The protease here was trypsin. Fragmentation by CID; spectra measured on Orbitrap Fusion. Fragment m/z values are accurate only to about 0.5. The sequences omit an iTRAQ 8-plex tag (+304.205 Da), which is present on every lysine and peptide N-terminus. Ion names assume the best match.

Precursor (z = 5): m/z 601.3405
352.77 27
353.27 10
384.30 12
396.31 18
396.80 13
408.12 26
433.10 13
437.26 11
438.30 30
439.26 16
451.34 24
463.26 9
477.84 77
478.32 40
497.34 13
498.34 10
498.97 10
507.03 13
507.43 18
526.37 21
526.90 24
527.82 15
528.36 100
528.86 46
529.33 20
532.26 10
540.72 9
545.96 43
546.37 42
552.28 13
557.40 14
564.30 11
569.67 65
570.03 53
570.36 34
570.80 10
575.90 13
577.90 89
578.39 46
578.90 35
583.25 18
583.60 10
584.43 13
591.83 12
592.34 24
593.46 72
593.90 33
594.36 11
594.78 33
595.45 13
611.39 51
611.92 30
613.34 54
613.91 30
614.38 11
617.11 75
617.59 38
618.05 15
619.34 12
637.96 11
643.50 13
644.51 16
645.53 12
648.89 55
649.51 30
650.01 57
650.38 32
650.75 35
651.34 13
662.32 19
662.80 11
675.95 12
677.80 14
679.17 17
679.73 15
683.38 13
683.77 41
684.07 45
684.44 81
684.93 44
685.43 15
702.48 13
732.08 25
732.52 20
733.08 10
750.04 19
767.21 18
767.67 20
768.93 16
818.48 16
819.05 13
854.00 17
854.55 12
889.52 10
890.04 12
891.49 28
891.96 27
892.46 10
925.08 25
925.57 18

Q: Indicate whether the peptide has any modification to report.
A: None.

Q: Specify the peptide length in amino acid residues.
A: The peptide has 20 residues.

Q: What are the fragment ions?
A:
mz,ion
532.26,b2
594.78,y14^3+
611.39,b6^2+
684.44,y10^2+
854.00,b11^2+
889.52,b12^2+
891.49,y14^2+
925.08,b13^2+

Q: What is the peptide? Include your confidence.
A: NLADKAPSMVAAAVTYSKPR, 0.99